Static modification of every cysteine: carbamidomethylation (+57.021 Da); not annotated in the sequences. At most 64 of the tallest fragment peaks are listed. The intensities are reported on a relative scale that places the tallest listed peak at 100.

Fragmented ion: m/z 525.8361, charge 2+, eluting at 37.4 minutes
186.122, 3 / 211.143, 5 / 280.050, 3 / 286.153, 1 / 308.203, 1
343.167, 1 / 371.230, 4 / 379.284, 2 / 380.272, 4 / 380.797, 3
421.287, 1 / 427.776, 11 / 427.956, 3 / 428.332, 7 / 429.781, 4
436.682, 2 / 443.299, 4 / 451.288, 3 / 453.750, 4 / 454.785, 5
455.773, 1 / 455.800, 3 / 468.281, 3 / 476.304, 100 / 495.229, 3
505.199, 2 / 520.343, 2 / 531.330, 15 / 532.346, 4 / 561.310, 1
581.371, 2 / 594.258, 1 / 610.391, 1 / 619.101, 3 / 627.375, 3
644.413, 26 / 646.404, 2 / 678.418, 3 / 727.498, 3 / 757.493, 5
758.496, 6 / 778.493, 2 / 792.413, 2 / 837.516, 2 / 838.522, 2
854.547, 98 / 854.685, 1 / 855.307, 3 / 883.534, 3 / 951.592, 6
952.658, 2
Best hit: VPPLISGIVR [very high, 99%]
Chemical formula: C49H87N13O12
Calculated monoisotopic mass: 1049.6597 Da
Precursor error: -2.0 ppm
Matched intensity: 73%
Precursor neutral mass: 1049.658 Da
Residues whose order the peaks leave open: S6-R10
Peak labels: 476.304 (y9++), 854.547 (y8), 644.413 (y6), 531.330 (y5), 427.776 (y8++), 951.592 (y9), 211.143 (int(PL)), 757.493 (y7), 371.230 (int(LISG)), 627.375 (y6-NH3), 468.281 (int(PLISG)), 520.343 (b5), 646.404 (b7-H2O), 837.516 (y8-NH3)

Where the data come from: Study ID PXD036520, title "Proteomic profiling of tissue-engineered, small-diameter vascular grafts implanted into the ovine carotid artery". The biological source of the sample is Ovis aries. Digestion protease: trypsin. Instrument of acquisition: timsTOF Pro.